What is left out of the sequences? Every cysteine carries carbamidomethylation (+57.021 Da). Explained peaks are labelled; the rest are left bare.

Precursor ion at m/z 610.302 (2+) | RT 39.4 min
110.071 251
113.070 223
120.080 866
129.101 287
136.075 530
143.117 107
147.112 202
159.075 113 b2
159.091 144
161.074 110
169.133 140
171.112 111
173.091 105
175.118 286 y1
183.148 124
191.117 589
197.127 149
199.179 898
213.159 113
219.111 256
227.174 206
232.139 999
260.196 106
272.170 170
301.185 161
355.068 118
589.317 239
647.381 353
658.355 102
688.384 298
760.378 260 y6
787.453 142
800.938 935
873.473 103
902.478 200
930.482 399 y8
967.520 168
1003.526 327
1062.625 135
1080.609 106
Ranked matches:
- TGMGIDDILER [0.90]
Mods: none
Matched intensity: 10%
Bond coverage: 4 of 10
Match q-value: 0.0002
Precursor neutral mass: 1218.589 Da

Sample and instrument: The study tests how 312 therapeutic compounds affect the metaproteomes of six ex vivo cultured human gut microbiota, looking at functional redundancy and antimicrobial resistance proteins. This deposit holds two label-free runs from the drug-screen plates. Protease used: trypsin. MS instrument: Orbitrap Exploris 480 | fragmentation: HCD.